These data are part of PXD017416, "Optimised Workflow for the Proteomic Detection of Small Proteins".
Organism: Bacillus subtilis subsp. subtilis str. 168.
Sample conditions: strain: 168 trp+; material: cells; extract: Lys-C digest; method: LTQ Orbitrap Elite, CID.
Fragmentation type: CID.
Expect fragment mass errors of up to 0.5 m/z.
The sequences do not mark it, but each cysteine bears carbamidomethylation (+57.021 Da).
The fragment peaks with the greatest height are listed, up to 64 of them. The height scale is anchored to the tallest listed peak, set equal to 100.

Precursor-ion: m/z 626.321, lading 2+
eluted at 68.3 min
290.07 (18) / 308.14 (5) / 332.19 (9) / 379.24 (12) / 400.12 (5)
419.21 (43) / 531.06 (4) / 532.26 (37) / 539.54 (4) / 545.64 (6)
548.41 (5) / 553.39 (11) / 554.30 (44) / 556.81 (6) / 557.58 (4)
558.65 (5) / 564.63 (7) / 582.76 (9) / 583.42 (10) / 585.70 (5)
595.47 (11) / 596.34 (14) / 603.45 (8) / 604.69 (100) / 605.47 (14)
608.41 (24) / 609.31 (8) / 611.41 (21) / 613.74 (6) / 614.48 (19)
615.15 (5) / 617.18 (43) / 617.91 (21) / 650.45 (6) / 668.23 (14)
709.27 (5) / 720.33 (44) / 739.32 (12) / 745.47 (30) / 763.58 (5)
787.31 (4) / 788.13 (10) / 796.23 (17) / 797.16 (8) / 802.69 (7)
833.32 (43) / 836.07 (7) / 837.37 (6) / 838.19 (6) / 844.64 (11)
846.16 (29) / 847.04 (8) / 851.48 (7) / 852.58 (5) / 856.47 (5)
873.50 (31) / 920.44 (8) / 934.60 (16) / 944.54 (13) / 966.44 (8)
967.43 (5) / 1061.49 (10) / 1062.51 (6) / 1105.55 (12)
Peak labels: 332.19: y3 +NAK | 419.21: y4 +S | 532.26: y5 +I | 745.47: y7 +NV | 873.50: y8 +Q | 944.54: y9 +A | 554.30: y10++ +Y | 308.14: b2 +(carb)-TY | 379.24: b3 +A | 720.33: b6 +QNV | 833.32: b7 +I | 920.44: b8 +S | 1105.55: b10 +NA | 856.47: y8-NH3 | 290.07: b2-H2O | 617.18: precursor-H2O++
Candidate sequences:
1) (carb)-TYAQNVISNAK [0.90]
Monoisotopic mass: 1250.6255 Da
Share of listed intensity explained: 42%
Backbone bonds with an ion: 8 of 10
Source protein: Serine hydroxymethyltransferase (glyA, P39148)
Location: 280-290
Protein's organism: Bacillus subtilis
Stretches of unproven order: N5-V6, N9-A10